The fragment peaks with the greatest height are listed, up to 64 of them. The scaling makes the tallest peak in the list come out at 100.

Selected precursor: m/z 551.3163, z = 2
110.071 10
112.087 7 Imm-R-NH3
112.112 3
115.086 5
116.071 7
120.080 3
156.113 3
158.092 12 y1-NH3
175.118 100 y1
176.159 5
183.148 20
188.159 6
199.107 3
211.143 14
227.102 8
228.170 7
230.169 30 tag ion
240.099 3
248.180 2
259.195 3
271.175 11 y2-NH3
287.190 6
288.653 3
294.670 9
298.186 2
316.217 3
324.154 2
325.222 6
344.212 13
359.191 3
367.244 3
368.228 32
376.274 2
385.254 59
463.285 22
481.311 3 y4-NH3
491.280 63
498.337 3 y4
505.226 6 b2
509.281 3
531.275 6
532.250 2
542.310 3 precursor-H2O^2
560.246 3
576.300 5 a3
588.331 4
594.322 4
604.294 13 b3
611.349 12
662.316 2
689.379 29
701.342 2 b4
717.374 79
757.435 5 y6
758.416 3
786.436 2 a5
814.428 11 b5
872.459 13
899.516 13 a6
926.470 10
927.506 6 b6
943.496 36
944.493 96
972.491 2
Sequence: (+229.16)-DC(+57.02)VPILR (confident, 98%)
Molecular formula: C45[13C]4H85N12[15N]O13S | Precursor error: -3.1 ppm | Share of listed intensity explained: 27% | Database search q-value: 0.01 | From protein: WASH complex subunit 4 (NEMVEDRAFT_v1g182990, A7RX82)

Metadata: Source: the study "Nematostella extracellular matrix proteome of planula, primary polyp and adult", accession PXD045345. The sample was obtained from Nematostella vectensis. The sample: material: decellularized mesoglea (extracellular matrix). Peptides were generated by digestion with trypsin. Spectrometer: Q Exactive.